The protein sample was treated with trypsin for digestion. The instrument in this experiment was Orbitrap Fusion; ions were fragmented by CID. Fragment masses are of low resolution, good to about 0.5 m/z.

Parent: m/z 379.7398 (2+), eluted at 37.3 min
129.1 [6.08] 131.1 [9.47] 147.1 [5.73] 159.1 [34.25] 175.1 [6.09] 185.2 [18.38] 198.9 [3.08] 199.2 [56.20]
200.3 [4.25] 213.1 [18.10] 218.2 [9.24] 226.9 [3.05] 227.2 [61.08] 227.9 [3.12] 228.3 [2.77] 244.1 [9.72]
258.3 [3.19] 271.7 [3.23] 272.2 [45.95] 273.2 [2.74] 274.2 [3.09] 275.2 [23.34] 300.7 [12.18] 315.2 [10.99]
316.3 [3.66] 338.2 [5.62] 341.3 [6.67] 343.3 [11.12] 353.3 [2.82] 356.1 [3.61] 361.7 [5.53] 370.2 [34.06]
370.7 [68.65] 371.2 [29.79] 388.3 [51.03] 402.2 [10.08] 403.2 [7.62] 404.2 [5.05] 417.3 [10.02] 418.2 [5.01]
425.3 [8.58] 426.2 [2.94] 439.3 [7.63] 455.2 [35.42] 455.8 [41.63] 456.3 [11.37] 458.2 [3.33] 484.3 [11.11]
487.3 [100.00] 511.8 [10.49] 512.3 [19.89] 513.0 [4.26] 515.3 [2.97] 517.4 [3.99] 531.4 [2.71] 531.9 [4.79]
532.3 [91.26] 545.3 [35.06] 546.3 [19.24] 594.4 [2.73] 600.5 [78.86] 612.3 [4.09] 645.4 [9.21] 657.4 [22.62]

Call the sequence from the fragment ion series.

A neutral mass of 757.465 Da follows from the precursor at m/z 379.7398 with charge 2+.

y series, C-terminal residue first, counted from water plus a proton (19.018):
y1 147.1: +128.1 = K/Q
y2 218.2: +71.1 = A
y3 275.2: +57.0 = G
y4 388.3: +113.1 = L/I
y5 487.3: +99.0 = V
y6 600.5: +113.2 = L/I
y7 657.4: +56.9 = G
Delta mass, final y ion to intact peptide (MH+): 101.1 = T

For the b series, read from the N-terminus and start from a proton (1.007):
b2 159.1: +158.1 = a gap (could be A + S, or G + T, in either order)
b3 272.2: +113.1 = L/I
b5 484.3: +212.1 = a gap (could be D + P, or L/I + V, in either order)
From: last b ion; to: whole peptide (MH+ - H2O); difference: 256.2 = a mass that would fit K/Q + K/Q

With a calculated mass of 757.470 Da, TGLVIGAK is the matched peptide. These steps cannot tell L from I or K from Q.

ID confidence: 99%
Labelled peaks: {"147.1": "y1", "218.2": "y2", "275.2": "y3", "388.3": "y4", "487.3": "y5", "600.5": "y6", "300.7": "y6^2", "657.4": "y7", "159.1": "b2", "272.2": "b3", "484.3": "b5", "129.1": "y1-H2O", "353.3": "b4-H2O", "594.4": "b7-H2O", "131.1": "a2", "244.1": "a3", "343.3": "a4", "370.7": "prec-H2O^2"}